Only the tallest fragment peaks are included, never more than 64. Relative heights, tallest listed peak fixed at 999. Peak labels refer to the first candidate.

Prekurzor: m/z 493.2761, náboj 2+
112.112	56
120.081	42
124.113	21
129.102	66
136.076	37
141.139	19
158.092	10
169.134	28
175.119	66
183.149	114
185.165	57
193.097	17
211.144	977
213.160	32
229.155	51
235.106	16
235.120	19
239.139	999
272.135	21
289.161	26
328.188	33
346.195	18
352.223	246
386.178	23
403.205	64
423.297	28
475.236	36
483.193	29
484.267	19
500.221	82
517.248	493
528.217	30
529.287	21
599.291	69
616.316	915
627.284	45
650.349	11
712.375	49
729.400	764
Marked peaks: 175.119 (y1 +R), 289.161 (y2 +N), 403.205 (y3 +N), 517.248 (y4 +N), 616.316 (y5 +V), 729.400 (y6 +L), 158.092 (y1-NH3), 272.135 (y2-NH3), 386.178 (y3-NH3), 500.221 (y4-NH3), 599.291 (y5-NH3), 712.375 (y6-NH3), 239.139 (b2-H2O), 352.223 (b3-H2O), 229.155 (a2), 484.267 (prec-H2O++), 185.165 (internal-LV-CO), 213.160 (internal-LV)
ID: (ac)-TLLVNNNR, very high, 99%
PTMs: acetylation on the N-terminus; Formula: C41H72N14O14; Precursor error: +2.4 ppm; Bond coverage: 6 of 7; Protein match: U2 small nuclear ribonucleoprotein A' (SNRPA1, P09661); Location: 68-75; Organism: Homo sapiens; Measured neutral mass: 984.538 Da; Order not fixed by the main ion series: T1-L2

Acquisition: The analysed material came from Homo sapiens. The digestion used trypsin. Acquired with HCD fragmentation.